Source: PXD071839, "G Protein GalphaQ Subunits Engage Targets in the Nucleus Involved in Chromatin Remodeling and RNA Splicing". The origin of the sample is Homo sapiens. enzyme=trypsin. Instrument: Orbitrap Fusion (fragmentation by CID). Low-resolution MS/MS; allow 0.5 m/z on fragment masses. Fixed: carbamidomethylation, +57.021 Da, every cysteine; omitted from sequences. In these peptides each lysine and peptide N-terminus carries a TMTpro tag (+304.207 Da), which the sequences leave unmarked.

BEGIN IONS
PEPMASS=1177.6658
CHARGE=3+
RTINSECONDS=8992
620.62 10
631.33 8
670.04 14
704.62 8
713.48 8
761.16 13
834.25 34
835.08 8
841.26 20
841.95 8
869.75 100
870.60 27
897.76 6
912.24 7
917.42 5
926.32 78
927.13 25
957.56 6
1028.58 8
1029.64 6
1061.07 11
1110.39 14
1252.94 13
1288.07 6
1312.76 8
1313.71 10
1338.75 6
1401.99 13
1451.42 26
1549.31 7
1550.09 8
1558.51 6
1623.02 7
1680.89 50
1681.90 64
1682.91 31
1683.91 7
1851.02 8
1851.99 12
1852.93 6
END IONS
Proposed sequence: SLAHLALNDVSLQALPGDVGNLANLVTLELR
Confidence in the match: 90%
Molecular formula: C150[13C]7H265N41[15N]2O48
Theoretical neutral mass: 3529.9793 Da
Matched intensity: 65%
Cleavages seen: 10 of 30
Observed mass: 3529.976 Da
Peaks accounted for:
620.62  b9^2
631.33  y5
670.04  b10^2
834.25  b13^2
841.26  y16^2
869.75  b14^2
897.76  y17^2
926.32  b15^2
957.56  y8
1028.58  y9
1029.64  y9 iso1
1061.07  b18^2
1110.39  b19^2
1312.76  y12
1338.75  b10
1680.89  y16
1681.90  y16 iso1
1851.02  b15
1851.99  b15 iso1